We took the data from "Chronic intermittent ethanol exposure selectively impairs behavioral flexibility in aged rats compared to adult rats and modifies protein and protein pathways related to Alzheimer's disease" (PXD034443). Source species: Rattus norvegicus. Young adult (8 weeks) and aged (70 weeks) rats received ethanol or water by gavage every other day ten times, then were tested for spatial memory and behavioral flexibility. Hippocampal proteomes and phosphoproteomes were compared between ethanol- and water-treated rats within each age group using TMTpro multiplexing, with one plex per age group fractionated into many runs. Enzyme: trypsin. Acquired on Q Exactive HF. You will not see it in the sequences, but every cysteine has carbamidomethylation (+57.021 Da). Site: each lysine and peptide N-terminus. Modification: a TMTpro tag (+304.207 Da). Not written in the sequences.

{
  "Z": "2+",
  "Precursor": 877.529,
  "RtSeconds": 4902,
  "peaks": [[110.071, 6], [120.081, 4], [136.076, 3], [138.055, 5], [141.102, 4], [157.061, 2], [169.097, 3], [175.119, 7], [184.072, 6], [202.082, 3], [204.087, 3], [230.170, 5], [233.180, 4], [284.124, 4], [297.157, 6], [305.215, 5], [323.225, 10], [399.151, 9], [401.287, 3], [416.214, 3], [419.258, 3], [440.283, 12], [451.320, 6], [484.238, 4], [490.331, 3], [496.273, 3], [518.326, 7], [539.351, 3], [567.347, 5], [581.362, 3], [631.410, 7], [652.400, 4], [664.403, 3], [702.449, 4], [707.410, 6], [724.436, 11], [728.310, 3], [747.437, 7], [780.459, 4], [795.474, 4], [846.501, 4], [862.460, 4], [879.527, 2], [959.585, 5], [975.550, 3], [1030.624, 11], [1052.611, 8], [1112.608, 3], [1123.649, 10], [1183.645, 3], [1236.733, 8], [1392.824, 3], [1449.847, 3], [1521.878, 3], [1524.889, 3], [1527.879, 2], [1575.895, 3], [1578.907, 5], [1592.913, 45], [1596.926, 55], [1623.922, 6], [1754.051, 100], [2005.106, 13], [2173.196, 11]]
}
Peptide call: GGVIAGSLAPPELIR
Match confidence: 99%
Modifications: only the fixed ones; Calculated monoisotopic mass: 1753.0423 Da; Share of listed intensity explained: 41%; Protein: Medium-chain acyl-CoA ligase ACSF2, mitochondrial (Acsf2, Q499N5); Taxon: Rattus norvegicus
Explained peaks:
y1: 175.119
tag ion: 305.215
y3: 401.287
b2: 419.258
a3: 490.331
b3: 518.326
b4: 631.410
b5: 702.449
y6-NH3: 707.410
y6: 724.436
y7: 795.474
b7: 846.501
b8: 959.585
b9: 1030.624
y10: 1052.611
y11: 1123.649
y12: 1236.733
y14: 1392.824
precursor: 1754.051